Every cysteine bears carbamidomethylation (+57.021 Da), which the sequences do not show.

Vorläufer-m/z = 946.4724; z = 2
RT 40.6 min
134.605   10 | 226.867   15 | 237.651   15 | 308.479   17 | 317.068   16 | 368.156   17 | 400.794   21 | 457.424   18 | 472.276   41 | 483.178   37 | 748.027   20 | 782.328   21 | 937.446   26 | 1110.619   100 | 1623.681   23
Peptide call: TEHDEGLPAENVKPVEK - strong
Modified residues: none; Monoisotopic mass: 1890.9323 Da; Precursor mass error: -1.1 ppm; Bond coverage: 4 of 16; Precursor neutral mass: 1890.930 Da; Residues whose order the peaks leave open: T1-H3, E5-L7, P8-K13, P14-K17
Assigned peaks: [(368.16, "b3"), (472.28, "y4"), (483.18, "b4"), (782.33, "b7"), (1110.62, "y10")]

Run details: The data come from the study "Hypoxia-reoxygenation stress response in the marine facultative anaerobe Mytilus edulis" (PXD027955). Taxon: Mytilus edulis. Recorded for this sample: material: digestive gland mitochondria; extract: phosphoprotein enrichment; treatment: hypoxia-reoxygenation (10 min anoxia, 15 min reoxygenation). Protease for the digest: trypsin. Acquisition instrument: Q Exactive.